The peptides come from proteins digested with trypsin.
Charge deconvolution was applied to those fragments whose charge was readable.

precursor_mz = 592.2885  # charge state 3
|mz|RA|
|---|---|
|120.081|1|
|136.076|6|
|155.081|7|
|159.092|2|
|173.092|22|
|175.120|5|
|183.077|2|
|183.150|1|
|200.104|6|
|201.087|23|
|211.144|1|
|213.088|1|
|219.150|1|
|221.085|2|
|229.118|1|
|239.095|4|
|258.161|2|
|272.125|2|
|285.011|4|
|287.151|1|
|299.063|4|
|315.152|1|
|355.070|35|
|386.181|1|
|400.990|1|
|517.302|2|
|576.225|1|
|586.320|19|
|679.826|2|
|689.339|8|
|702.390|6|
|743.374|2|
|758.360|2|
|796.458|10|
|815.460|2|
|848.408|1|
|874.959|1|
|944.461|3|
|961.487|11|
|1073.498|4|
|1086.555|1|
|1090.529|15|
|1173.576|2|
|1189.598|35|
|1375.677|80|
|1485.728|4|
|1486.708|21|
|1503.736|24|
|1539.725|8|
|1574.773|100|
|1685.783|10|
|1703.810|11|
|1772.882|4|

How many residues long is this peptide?
Length: 14 residues.

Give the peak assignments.
175.120 y1; 517.302 y3; 961.487 y7; 1090.529 y8; 1189.598 y9; 1375.677 y10; 1503.736 y11; 1574.773 y12; 1703.810 y13; 201.087 b2; 272.125 b3; 758.360 y5-NH3; 944.461 y7-NH3; 1073.498 y8-NH3; 679.826 y10-NH3++; 1485.728 y11-H2O; 1486.708 y11-NH3; 743.374 y11-H2O++; 183.077 b2-H2O; 173.092 a2; 200.104 int(AQ); 229.118 int(VE); 386.181 int(AQW); 159.092 imm(W)

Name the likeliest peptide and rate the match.
* AEAQWVESVEEWRR | confident, 99%

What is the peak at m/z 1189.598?
Ion y9 is the peak at m/z 1189.598: the last 9 residues (VESVEEWRR), charge 1+.

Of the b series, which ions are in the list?
b2 and b3.

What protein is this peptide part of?
1-acylglycerol-3-phosphate O-acyltransferase ABHD5 (LOC118265834, A0A9R0DQ66, Spodoptera frugiperda), residues 146 to 159; the same sequence is also encoded elsewhere (other genes: 2).